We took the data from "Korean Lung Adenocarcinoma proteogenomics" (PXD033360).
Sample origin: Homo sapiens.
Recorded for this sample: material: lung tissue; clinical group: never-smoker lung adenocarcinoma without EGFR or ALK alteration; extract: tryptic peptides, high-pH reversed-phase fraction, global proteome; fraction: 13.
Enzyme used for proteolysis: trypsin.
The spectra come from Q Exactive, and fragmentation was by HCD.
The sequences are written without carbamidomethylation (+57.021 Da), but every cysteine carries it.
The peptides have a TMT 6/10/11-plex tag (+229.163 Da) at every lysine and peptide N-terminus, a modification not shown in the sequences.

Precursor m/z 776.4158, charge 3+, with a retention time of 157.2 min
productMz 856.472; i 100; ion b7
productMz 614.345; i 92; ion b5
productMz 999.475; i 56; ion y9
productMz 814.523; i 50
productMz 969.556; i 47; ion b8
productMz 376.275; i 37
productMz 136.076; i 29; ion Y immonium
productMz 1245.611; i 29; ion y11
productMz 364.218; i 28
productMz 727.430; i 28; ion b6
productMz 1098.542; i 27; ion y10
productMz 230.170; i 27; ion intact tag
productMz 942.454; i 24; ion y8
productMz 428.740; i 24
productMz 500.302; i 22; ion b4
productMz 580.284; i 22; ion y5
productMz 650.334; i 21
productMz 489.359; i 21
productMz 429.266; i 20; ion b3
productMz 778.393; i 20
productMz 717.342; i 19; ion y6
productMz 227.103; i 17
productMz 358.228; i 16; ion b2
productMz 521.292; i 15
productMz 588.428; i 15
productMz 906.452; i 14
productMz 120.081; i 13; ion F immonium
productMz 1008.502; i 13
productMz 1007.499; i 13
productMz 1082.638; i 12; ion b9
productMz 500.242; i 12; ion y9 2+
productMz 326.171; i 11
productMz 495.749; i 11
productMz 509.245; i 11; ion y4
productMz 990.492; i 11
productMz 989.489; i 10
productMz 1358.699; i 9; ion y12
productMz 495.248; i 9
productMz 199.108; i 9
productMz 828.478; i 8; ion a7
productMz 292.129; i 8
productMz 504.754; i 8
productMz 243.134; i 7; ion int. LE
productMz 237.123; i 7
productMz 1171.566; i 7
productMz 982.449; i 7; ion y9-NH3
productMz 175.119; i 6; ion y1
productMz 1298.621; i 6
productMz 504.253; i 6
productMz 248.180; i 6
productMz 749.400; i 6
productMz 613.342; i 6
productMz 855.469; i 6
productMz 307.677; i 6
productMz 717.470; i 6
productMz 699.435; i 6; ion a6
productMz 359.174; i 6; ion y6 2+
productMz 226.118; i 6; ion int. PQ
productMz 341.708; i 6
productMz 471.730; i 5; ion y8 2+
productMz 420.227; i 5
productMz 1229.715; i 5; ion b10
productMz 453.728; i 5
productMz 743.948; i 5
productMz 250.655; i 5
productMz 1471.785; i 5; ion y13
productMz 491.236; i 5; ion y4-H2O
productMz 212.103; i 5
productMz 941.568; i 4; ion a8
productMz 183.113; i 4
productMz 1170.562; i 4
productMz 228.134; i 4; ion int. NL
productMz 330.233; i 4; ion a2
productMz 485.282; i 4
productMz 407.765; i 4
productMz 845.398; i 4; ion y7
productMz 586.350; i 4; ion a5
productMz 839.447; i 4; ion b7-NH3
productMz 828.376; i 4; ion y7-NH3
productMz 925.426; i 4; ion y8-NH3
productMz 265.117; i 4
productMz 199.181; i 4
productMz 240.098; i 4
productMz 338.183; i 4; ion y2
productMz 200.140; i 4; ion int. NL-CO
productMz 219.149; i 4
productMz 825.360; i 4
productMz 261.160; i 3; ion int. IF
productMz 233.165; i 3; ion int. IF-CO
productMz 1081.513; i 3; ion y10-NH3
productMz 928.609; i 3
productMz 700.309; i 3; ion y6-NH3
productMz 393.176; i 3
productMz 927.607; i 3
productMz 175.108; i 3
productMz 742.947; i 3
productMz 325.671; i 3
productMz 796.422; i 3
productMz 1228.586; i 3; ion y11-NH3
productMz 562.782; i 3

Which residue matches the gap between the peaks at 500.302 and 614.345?
Spacing 114.043 -> asparagine (N), residue mass 114.043.

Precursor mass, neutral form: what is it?
Neutral mass: 2326.226 Da; formula: (m/z − 1.00728) × 3.

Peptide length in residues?
20 amino acid residues.

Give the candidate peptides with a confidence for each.
GAAANLELIFVGPQHAGNYR (prob. 0.90)

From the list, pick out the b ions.
b2, b3, b4, b5, b6, b7, b8, b9 and b10.